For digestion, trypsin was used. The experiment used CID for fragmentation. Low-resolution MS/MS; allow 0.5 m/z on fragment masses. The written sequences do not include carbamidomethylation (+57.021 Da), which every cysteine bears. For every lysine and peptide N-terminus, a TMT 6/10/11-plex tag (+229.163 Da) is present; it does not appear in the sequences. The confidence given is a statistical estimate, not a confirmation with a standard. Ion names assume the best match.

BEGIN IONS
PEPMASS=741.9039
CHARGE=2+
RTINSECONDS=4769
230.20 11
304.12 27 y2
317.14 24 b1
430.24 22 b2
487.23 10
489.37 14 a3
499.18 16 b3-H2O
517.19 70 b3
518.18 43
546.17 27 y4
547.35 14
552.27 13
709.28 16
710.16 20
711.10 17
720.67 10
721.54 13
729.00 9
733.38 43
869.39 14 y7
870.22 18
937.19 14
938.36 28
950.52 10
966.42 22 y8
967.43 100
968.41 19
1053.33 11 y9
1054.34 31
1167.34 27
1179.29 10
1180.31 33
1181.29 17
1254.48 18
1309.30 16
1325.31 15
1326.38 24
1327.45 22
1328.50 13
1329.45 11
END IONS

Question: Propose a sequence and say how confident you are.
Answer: SLSPPPELEER (prob. 0.99)

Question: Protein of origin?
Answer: Tuberin (TSC2, P49815, Homo sapiens), residues 538 to 548 (shared; other genes: 1).

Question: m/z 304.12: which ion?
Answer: mz=304.12; ion=y2; description=the last 2 residues (ER), charge 1+

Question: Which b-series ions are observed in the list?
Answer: b1, b2 and b3.

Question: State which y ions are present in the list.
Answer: y2, y4, y7, y8 and y9.